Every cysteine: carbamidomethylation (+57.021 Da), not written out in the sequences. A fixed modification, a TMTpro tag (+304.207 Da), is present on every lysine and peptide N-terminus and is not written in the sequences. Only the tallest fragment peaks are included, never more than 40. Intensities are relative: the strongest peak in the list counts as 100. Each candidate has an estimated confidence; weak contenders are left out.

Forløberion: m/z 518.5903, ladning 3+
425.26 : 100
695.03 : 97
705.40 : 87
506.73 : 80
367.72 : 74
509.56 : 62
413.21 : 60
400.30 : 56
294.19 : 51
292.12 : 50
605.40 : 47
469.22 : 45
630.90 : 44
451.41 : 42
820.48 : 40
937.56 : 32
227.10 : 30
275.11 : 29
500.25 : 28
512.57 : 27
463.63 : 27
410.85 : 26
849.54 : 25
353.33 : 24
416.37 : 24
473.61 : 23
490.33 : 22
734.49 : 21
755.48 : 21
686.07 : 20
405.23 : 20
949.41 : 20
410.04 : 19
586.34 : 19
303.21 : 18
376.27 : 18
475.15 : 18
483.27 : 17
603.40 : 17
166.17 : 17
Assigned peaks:
* 166.17 = y1 +F
* 294.19 = y2 +Q
* 705.40 = y5 +PWQ
* 820.48 = y6 +D
* 949.41 = y7 +E
* 376.27 = b1 +A
* 605.40 = b3 +TQ
* 303.21 = b3^2+
* 734.49 = b4 +E
* 849.54 = b5 +D
* 425.26 = b5^2+
* 630.90 = b8^2+ +PWQ
* 695.03 = b9^2+ +Q
* 405.23 = y3-NH3
* 416.37 = b5-H2O^2+
* 686.07 = b9-H2O^2+
First choice: ATQEDPWQQF, near certain, 99%
Modified residues: only the fixed ones; Chemical formula: C64[13C]7H101N15[15N]2O22; Precursor error: +0.5 ppm; Backbone bonds with an ion: 6 of 9; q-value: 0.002; Neutral mass: 1552.749 Da; Residues whose order the peaks leave open: T2-Q3, P6-Q8

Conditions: Sample organism: Streptomyces venezuelae. Conditions of this sample: strain: NRRL B-65442; material: mycelium from agar colonies; time: 5 days; mixed channels: wild type and mtrA deletion, each on MYM agar and R2YE agar; genome: NZ_CP018074.1. Proteins were proteolysed with trypsin. How were the spectra acquired? On Orbitrap Eclipse, using CID. Fragment tolerance: 0.5 m/z.